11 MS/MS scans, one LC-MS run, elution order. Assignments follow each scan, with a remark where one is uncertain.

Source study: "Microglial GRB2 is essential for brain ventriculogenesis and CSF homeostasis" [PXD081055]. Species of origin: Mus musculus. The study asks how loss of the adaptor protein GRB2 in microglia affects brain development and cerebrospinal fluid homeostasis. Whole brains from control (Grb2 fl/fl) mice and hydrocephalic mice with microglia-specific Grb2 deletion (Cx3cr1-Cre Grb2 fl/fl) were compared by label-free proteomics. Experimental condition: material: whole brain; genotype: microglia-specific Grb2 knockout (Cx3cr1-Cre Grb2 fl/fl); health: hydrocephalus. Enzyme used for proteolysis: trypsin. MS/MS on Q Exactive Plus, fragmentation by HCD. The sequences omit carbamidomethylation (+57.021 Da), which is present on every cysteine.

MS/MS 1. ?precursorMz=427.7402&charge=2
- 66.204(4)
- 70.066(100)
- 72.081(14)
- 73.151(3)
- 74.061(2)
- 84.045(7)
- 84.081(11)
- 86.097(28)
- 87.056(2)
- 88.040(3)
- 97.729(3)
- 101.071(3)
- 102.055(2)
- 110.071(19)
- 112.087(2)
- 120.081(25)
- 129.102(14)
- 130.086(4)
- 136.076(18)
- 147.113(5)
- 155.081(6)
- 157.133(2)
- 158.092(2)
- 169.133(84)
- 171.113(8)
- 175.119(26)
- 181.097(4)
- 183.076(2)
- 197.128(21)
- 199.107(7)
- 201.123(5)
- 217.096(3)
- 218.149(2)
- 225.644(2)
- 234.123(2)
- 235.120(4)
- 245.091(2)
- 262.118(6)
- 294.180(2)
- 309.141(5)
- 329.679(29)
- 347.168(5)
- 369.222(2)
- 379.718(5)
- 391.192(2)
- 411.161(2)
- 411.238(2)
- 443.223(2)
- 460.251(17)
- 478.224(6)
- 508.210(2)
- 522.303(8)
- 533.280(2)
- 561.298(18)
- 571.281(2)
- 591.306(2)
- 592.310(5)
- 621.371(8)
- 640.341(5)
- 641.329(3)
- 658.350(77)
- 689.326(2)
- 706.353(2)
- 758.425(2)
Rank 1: PVPTLGDR (confidence 98%)
Fragment assignments: imm. P = 70.07, imm. V = 72.08, imm. T = 74.06, imm. L/I = 86.10, imm. D = 88.04, imm. R-NH3 = 112.09, y1-NH3 = 158.09, a2 = 169.13, internal LG = 171.11, y1 = 175.12, internal PT-H2O = 181.10, b2 = 197.13, internal PT = 199.11, b3 = 294.18, y6++ = 329.68, y3 = 347.17, y4-NH3 = 443.22, y4 = 460.25, y5 = 561.30, y6-H2O = 640.34, y6-NH3 = 641.33, y6 = 658.35

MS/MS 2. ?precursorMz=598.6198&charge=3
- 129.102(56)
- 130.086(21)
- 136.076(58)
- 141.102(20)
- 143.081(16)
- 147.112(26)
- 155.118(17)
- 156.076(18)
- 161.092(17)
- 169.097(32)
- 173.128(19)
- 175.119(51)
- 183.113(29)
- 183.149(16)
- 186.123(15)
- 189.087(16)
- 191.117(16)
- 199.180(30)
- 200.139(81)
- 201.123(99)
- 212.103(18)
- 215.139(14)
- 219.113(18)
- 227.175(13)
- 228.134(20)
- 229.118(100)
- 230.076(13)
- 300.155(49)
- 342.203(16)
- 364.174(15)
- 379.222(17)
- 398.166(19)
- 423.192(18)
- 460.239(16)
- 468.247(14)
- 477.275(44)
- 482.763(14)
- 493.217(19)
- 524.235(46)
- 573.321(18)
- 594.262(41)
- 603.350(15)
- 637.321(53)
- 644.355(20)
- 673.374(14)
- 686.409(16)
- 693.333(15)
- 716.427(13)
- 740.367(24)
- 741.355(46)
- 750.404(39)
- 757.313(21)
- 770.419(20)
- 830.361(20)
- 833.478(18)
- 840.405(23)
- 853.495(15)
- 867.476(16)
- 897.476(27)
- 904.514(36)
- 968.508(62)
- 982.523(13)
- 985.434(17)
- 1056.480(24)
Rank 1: NIDNPAIADIYTEHAH (confidence 98%)
Fragment assignments: imm. Y = 136.08, y1 = 156.08, a2 = 200.14, b2 = 228.13, y3 = 364.17, y4 = 493.22, y5 = 594.26, y6 = 757.31, y15++ = 840.41, y8 = 985.43, y9 = 1056.48

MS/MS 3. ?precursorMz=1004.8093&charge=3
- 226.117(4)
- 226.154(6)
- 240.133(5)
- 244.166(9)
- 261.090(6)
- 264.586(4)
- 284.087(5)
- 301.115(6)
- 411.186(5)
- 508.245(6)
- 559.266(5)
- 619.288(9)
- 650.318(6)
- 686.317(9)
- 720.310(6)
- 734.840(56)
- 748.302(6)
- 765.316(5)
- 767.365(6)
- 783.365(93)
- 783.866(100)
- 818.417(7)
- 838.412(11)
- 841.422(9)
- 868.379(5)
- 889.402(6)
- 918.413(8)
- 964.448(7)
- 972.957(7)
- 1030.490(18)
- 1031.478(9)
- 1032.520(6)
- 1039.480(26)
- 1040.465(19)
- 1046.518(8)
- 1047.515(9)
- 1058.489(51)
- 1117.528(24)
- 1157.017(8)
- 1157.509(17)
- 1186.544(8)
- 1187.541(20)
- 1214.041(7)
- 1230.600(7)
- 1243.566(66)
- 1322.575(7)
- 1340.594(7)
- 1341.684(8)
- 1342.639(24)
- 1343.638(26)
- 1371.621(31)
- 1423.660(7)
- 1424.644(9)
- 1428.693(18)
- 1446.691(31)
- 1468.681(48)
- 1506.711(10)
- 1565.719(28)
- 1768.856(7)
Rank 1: KTPQSLEMMAIESPPPSEPAAAECQSPK isolated at M+1 (confidence 90%)
Fragment assignments: internal PQ = 226.12, y2-H2O = 226.15, internal PAA = 240.13, y2 = 244.17, internal EM = 261.09, internal ESPP = 411.19, b10++ = 559.27, y5 = 619.29, y13++ = 686.32, y14++ = 734.84, y15++ = 783.37, y15++ iso1 = 783.87, y10-H2O = 1040.47, b9 = 1046.52, b9 iso1 = 1047.52, y10 = 1058.49, b10 = 1117.53, y11 = 1187.54, b11 = 1230.60, b12-NH3 = 1342.64, b12-NH3 iso1 = 1343.64, y13 = 1371.62, b27-NH3++ = 1424.64, b13-H2O = 1428.69, b13 = 1446.69, y14 = 1468.68, y15 = 1565.72

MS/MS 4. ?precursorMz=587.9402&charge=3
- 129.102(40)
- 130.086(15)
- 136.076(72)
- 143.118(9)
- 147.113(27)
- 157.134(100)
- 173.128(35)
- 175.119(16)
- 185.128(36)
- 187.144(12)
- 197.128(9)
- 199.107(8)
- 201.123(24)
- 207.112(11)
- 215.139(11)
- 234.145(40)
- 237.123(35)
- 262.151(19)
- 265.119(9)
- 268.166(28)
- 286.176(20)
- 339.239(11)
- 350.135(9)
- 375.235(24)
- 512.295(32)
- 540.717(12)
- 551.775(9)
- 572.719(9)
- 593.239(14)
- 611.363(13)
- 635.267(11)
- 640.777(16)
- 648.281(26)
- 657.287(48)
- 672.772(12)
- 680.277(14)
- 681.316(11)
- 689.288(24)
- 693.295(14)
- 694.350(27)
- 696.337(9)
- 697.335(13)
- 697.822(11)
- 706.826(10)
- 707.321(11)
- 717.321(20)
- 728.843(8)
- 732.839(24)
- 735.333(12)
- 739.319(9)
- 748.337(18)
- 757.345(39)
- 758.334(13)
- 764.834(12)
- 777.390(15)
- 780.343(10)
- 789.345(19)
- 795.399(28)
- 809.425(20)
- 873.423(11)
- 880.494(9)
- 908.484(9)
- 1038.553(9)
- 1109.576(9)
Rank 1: ALTVPELTQQM[Oxidation]FDSK with a potassium ion in place of a proton (+37.956 Da); the site is not settled (confidence 40%)
Fragment assignments: y1-H2O = 129.10, y1-NH3 = 130.09, y1 = 147.11, a2 = 157.13, b2 = 185.13, y2 = 234.15, b3-H2O = 268.17, b3 = 286.18, y11++ = 689.29, y13-CH4SO++ = 757.35, y13-H2O++ = 780.34, y13++ = 789.35

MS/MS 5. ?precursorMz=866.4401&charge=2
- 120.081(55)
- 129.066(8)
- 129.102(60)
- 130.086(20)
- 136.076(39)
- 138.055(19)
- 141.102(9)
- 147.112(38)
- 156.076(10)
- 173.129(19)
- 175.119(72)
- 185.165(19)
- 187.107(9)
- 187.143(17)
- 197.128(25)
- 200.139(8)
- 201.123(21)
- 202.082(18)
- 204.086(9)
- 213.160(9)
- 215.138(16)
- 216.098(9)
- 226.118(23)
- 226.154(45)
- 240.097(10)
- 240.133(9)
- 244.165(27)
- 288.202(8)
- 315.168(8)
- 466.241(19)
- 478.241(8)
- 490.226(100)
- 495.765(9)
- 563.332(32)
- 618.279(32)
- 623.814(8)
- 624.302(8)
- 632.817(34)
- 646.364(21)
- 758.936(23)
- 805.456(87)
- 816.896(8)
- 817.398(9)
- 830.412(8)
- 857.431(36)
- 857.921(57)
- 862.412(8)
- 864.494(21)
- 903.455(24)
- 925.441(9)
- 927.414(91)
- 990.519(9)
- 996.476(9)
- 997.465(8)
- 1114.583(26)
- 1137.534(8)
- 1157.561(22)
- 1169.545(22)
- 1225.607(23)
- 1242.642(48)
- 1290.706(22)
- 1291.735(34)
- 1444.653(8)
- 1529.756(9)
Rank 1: VPVGDQPPDIEFQIR plus a sodium ion in place of a proton (+21.982 Da), site not determined (confidence 90%)
Fragment assignments: imm. F = 120.08, y1 = 175.12, b2 = 197.13, internal QP = 226.12, y2 = 288.20, b5 = 490.23, y4 = 563.33, b6 = 618.28, y6 = 805.46, y14++ = 816.90, y14++ iso1 = 817.40, precursor-H2O++ = 857.43, precursor-NH3++ = 857.92, y7-NH3 = 903.46, b9 = 927.41, y9 = 1114.58, b11 = 1169.55, y10-NH3 = 1225.61, y10 = 1242.64, b13 = 1444.65

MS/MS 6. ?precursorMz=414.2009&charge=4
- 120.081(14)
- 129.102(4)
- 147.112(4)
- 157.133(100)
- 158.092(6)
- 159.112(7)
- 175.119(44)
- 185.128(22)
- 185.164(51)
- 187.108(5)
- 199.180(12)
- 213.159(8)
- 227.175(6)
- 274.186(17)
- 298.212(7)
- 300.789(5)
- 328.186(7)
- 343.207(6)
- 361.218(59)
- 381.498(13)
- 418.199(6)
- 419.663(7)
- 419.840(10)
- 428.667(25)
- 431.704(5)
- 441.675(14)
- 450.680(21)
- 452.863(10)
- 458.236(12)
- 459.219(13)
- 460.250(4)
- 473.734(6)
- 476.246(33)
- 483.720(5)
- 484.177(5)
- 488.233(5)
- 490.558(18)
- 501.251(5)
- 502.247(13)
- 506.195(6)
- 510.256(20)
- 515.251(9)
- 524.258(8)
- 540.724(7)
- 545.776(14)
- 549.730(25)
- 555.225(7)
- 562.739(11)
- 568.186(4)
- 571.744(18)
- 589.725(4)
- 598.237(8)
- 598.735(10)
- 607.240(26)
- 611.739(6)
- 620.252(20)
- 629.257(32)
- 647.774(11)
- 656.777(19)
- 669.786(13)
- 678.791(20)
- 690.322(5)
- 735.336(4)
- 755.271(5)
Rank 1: AILVDLEPGTMDSVR with a calcium ion in place of two protons (+37.947 Da); the site is not settled (confidence 90%)
Fragment assignments: a2 = 157.13, y1-NH3 = 158.09, internal SV-CO = 159.11, y1 = 175.12, b2 = 185.13, internal LV-CO = 185.16, internal SV = 187.11, internal IL-CO = 199.18, internal LV = 213.16, internal IL = 227.18, y2 = 274.19, b3 = 298.21, y3-H2O = 343.21, y3 = 361.22, y8++ = 431.70, y4-H2O = 458.24, y4-NH3 = 459.22, y4 = 476.25, y11-H2O++ = 620.25, y11++ = 629.26, y12-H2O++ = 669.79, y12++ = 678.79, y6-H2O = 690.32, y13++ = 735.34

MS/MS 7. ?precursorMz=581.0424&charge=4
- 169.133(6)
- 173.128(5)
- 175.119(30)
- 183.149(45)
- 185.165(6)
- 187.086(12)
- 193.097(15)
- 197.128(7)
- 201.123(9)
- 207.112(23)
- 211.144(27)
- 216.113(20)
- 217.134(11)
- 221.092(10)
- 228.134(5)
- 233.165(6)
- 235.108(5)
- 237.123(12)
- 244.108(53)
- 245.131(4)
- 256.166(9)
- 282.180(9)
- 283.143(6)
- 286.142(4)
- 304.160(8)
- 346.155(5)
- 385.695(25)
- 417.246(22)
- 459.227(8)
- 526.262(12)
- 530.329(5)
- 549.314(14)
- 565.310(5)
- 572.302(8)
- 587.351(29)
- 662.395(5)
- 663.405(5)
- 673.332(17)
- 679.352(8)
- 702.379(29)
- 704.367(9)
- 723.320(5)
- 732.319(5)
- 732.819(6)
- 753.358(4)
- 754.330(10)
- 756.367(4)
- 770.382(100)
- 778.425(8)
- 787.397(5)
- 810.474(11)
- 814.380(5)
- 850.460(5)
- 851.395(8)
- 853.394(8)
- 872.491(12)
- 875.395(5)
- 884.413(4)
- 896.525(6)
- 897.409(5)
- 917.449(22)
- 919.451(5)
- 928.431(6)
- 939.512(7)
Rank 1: GVVPLAGTDGETTTQGLDGLLER + a sodium ion in place of a proton (+21.982 Da) (site open) (confidence 40%)
Fragment assignments: y1 = 175.12, b3 = 256.17, y2 = 304.16, y3 = 417.25, y4 = 530.33, y5 = 587.35, y6 = 702.38, y14++ = 756.37, y8 = 872.49, y17-NH3++ = 884.41, y18++ = 928.43

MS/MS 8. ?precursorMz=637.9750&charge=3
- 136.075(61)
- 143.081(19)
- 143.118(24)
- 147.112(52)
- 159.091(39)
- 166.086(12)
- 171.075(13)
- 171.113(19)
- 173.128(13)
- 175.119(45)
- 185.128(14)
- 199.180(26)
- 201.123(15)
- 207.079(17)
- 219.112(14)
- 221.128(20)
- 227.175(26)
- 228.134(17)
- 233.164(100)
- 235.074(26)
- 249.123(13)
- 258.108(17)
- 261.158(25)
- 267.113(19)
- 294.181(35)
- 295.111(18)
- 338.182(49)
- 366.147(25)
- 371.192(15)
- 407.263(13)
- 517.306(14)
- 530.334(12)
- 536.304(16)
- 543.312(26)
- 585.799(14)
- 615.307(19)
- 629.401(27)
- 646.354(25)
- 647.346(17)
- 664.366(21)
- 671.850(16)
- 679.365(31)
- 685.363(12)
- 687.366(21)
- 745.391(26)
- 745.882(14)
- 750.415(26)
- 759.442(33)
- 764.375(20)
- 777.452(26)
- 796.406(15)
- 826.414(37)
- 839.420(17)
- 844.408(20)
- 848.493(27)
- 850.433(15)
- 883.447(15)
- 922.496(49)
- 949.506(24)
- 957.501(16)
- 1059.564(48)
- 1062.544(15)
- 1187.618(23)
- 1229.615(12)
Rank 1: none found

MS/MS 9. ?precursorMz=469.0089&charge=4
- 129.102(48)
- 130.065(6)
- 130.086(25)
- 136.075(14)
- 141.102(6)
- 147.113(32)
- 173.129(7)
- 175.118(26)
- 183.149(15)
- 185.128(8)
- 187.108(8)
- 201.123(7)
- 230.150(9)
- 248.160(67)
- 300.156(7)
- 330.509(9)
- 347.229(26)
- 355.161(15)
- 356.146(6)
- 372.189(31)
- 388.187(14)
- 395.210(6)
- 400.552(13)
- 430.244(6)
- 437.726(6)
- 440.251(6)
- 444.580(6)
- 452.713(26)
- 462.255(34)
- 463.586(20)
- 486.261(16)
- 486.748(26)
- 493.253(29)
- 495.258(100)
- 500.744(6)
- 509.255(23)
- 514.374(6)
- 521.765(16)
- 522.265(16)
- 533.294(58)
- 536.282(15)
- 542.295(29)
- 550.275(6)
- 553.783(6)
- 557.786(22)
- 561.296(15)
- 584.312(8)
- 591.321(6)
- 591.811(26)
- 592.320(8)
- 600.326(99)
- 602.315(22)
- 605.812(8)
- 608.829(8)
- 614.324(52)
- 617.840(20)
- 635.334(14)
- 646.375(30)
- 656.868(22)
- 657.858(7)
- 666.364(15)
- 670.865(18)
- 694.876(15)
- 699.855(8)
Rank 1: not identified

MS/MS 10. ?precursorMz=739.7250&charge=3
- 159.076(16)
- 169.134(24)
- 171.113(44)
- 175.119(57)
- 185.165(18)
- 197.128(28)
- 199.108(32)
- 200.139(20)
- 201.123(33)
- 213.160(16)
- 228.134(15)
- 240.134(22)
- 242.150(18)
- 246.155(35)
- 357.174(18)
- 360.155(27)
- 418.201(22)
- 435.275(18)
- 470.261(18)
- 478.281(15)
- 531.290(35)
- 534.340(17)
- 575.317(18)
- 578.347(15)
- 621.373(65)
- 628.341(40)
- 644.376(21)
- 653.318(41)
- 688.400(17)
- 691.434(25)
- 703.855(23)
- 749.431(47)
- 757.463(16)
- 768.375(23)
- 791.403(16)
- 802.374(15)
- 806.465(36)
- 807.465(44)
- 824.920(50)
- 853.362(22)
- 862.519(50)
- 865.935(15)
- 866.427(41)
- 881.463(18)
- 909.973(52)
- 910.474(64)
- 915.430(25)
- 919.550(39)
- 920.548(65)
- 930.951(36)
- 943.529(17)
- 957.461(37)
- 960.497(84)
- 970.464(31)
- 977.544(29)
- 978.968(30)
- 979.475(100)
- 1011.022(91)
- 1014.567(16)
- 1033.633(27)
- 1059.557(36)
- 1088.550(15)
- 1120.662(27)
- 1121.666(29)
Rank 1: VPTTGIIEYPFDLQSVIFR, carrying a sodium ion in place of a proton (+21.982 Da) at an undetermined site (confidence 90%)
Fragment assignments: a2 = 169.13, y1 = 175.12, b2 = 197.13, internal DLQ = 357.17, internal PFD = 360.16, y3 = 435.28, internal PTTGI = 470.26, y4 = 534.34, y5 = 621.37, y6 = 749.43, y12++ = 768.38, y13++ = 824.92, y7 = 862.52, y14++ = 881.46, y15++ = 909.97, y15++ iso1 = 910.47, y16++ = 960.50, y8 = 977.54, y17++ = 1011.02, y18++ = 1059.56

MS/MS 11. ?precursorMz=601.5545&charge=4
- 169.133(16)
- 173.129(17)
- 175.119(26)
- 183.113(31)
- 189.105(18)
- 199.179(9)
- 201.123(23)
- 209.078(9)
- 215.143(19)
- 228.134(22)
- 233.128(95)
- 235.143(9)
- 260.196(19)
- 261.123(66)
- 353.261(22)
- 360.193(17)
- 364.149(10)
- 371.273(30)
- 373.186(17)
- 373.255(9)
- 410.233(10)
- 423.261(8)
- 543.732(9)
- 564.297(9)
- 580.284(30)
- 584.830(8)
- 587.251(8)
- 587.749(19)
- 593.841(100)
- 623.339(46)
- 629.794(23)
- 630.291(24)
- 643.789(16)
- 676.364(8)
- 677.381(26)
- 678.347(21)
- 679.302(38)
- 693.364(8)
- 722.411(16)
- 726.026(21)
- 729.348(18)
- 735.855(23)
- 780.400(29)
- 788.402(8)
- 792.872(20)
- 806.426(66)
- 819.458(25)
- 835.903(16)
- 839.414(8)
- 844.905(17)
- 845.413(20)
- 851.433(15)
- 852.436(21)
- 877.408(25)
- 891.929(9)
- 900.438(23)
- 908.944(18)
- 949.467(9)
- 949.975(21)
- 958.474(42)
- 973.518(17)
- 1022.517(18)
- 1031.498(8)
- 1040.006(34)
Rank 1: GAVPYVQAFDSLLANPVAEYLK and a potassium ion in place of a proton (+37.956 Da), position not fixed by the fragments (confidence 90%)
Fragment assignments: b3 = 228.13, y2 = 260.20, internal VPY = 360.19, internal AEY = 364.15, y7++ = 410.23, y3 = 423.26, y5 = 623.34, y6 = 722.41, y13++ = 735.86, y7 = 819.46, y15-H2O++ = 835.90, y15++ = 844.91, y15++ iso1 = 845.41, y16-NH3++ = 900.44, y16++ = 908.94, y17-H2O++ = 949.47, y17-NH3++ = 949.98, y17++ = 958.47, y18-NH3++ = 1031.50, y18++ = 1040.01